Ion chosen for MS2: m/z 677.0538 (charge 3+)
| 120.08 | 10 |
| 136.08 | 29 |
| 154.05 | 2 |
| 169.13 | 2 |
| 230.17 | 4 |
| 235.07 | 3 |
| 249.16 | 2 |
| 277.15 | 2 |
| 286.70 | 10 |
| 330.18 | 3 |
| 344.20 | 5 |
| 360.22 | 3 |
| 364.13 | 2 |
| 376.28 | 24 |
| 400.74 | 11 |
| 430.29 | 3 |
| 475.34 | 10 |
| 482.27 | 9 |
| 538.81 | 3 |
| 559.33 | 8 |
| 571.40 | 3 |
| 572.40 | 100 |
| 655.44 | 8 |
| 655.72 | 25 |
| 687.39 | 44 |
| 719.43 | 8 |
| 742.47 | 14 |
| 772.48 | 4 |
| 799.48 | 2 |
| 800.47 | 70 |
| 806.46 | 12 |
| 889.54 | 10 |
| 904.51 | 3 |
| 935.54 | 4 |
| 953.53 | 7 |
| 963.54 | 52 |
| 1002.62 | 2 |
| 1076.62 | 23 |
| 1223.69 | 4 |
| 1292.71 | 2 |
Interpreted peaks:
376.28	y1
475.34	y2
572.40	y3
286.70	y3++
719.43	y4
360.22	y4++
806.46	y5
953.53	y6
430.29	b2
559.33	b3
687.39	b4
800.47	b5
963.54	b6
1076.62	b7
1223.69	b8
742.47	y5-CH4SO
889.54	y6-CH4SO
1002.62	y7-CH4SO
1292.71	b9-H2O
772.48	a5
935.54	a6
655.72	prec-CH4SO+++
235.07	int. SM(ox)
249.16	int. IY-CO
277.15	int. IY
120.08	immonium F
136.08	immonium Y
230.17	cleaved tag
Best hit: (tmt)-SLEQIYLFSM(ox)PVK(tmt)
Confidence in the match: 0.99
Mods: a TMT 6/10/11-plex tag on the N-terminus, oxidation on M10 and a TMT 6/10/11-plex tag on K13
Precursor mass error: +1.2 ppm
Share of listed intensity explained: 90%
Bond coverage: 11 of 12
Source protein: Small ribosomal subunit protein uS5 (CHLRE_01g039250v5, A0A2K3E794)
Position in protein: 75-87
Protein's organism: Chlamydomonas reinhardtii
Observed mass: 2028.140 Da
Order not fixed by the main ion series: S1-L2

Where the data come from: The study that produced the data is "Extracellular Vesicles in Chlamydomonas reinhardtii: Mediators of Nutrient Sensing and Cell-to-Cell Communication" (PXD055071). Sample origin: Chlamydomonas reinhardtii. Cells grown in TAP or nitrogen-free TAP under continuous light at 25 °C; extracellular vesicles isolated from culture medium and proteins analysed by LC-MS/MS on an Orbitrap Fusion. Enzyme: trypsin. MS2 spectra: HCD, acquired on Orbitrap Fusion.